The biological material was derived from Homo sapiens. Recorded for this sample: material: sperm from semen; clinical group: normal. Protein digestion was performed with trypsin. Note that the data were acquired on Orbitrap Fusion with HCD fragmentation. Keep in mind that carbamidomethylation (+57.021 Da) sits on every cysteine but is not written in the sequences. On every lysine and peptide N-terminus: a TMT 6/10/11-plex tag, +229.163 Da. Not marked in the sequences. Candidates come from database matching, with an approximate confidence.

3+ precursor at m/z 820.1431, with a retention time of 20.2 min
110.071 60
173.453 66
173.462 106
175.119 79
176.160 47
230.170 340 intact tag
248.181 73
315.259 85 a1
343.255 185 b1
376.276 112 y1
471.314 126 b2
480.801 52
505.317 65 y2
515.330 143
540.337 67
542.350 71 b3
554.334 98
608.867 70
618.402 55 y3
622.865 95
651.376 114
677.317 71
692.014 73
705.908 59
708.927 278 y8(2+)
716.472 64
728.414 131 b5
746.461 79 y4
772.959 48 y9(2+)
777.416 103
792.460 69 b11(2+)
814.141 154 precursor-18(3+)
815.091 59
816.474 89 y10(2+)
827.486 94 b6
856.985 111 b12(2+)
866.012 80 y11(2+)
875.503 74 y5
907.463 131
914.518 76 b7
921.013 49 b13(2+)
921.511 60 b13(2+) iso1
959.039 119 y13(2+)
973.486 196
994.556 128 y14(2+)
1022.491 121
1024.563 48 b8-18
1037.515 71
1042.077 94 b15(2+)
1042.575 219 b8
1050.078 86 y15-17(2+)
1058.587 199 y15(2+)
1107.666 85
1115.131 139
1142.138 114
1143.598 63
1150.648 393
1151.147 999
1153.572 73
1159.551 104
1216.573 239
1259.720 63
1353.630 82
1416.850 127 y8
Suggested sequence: IQAGEVSQPSKEQLEK
Confidence in the match: 99%
Chemical formula: C99[13C]12H187N24[15N]3O34; Precursor mass error: +1.1 ppm; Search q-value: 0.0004; Protein: Partner of Y14 and mago (PYM1, Q9BRP8); Order taken from the database: G4-E5, P9-K11
Apparently also in the isolation window: KEPFFHGHDNYDQLVR/3 at m/z 820.77, with y1 175.119, y4 515.330, b2 716.472, y7 907.463, y8 1022.491, b5 1107.666, y9 1159.551, y10 1216.573, y11 1353.630